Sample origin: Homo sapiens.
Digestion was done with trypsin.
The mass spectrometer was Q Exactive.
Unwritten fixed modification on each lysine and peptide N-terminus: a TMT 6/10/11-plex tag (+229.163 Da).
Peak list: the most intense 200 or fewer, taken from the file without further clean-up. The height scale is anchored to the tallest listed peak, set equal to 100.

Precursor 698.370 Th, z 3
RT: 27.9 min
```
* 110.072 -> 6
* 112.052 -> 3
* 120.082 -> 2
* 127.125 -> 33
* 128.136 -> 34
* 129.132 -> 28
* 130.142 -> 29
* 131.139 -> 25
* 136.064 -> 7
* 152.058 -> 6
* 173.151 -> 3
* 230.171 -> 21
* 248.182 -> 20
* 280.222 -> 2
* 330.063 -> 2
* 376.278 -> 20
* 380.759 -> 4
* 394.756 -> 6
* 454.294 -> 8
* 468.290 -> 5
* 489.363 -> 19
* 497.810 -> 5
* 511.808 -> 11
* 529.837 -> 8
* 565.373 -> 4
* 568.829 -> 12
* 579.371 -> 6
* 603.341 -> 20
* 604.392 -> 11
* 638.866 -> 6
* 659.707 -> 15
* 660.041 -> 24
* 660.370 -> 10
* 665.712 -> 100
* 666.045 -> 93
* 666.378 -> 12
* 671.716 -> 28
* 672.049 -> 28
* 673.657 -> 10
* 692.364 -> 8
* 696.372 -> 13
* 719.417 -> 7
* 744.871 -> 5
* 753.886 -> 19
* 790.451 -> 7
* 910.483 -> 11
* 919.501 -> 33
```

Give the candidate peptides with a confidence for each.
KSNFSNS(+79.97)ADDIK
Assignment confidence: 0.98

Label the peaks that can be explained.
665.712: prec-H3PO4+++, 666.045: prec-H3PO4+++ M+1, 128.136: tag reporter, 127.125: tag reporter, 130.142: tag reporter, 129.132: tag reporter, 131.139: tag reporter, 230.171: tag ion, 603.341: b7-H3PO4++, 376.278: y1+, 753.886: b10-H3PO4++, 489.363: y2+, 696.372: b9-H3PO4++, 568.829: b6++, 666.378: prec-H3PO4+++ M+2, 604.392: y3+, 511.808: b5++, 692.364: prec-H2O+++, 790.451: y5+, 719.417: y4+, 394.756: b3++, 468.290: b4++, 120.082: F immonium

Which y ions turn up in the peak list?
y1, y2, y3, y4 and y5.